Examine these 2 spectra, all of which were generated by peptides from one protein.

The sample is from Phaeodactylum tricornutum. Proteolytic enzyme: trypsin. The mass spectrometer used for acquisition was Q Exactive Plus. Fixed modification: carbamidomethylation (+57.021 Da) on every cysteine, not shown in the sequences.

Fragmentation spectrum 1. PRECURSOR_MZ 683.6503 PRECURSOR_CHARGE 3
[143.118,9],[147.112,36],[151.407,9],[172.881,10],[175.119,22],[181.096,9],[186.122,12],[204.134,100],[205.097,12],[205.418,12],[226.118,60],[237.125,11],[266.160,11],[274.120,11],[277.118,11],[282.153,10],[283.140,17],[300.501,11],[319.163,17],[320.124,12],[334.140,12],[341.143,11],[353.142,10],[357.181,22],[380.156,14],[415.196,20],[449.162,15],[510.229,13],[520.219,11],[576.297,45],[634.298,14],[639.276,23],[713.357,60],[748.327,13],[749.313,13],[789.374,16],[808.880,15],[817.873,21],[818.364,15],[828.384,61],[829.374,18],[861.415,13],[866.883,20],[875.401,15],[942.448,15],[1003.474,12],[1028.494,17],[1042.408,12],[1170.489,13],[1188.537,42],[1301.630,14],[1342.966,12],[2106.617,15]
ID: GNKDGFEICTVDHKEDGK 0.99
Identified fragments:
147.112: y1
186.122: y2-H2O
204.134: y2
205.097: int GF
266.160: int HK
274.120: int IC
277.118: int FE
282.153: b3-H2O
283.140: b3-NH3
319.163: y3
320.124: int DGF
334.140: int GFE
357.181: y6^2
415.196: b4
510.229: int DHKE
576.297: y5
713.357: y6
748.327: b7
789.374: y13^2
808.880: y14-H2O^2
817.873: y14^2
828.384: y7
861.415: b8
866.883: y15-NH3^2
875.401: y15^2
1028.494: y9
1188.537: y10
1301.630: y11

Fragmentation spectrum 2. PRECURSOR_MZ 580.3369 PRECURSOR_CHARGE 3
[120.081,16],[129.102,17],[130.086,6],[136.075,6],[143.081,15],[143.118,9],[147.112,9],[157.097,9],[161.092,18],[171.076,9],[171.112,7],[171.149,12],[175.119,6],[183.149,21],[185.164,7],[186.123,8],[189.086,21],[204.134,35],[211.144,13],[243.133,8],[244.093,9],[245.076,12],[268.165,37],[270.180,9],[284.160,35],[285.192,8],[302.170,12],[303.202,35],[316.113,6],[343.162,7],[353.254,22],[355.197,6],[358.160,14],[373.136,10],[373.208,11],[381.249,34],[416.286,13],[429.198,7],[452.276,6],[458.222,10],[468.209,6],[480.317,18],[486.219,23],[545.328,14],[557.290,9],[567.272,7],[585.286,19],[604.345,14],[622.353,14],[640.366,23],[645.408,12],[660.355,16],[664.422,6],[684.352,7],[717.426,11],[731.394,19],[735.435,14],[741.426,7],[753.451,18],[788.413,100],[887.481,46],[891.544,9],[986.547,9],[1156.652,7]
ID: STLAPLGLVVGADELVGK 0.99
Identified fragments:
129.102: y1-H2O
130.086: y1-NH3
143.118: int LG-CO
147.112: y1
157.097: int VG
161.092: a2
171.076: b2-H2O
171.112: int LG
183.149: int PL-CO
186.123: y2-H2O
189.086: b2
204.134: y2
211.144: int PL
243.133: int EL
244.093: int GAD
245.076: int DE
268.165: int PLG
270.180: int GLV
284.160: b3-H2O
285.192: y3-H2O
302.170: b3
303.202: y3
316.113: int ADE
343.162: int VGAD
355.197: b4-H2O
358.160: int DEL
373.136: int GADE
373.208: b4
381.249: int PLGL
416.286: y4
429.198: int ADEL
480.317: int PLGLV
545.328: y5
622.353: b7-H2O
640.366: b7
660.355: y6
731.394: y7
735.435: b8-H2O
753.451: b8
788.413: y8
887.481: y9
986.547: y10
1156.652: y12

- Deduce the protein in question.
  Calcineurin-like phosphoesterase domain-containing protein (PHATRDRAFT_48680, B7G833).

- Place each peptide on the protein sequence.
  GNKDGFEICTVDHKEDGK (322-339), STLAPLGLVVGADELVGK (433-450).

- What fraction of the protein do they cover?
  The protein has 571 residues and they cover 36 of them (6%).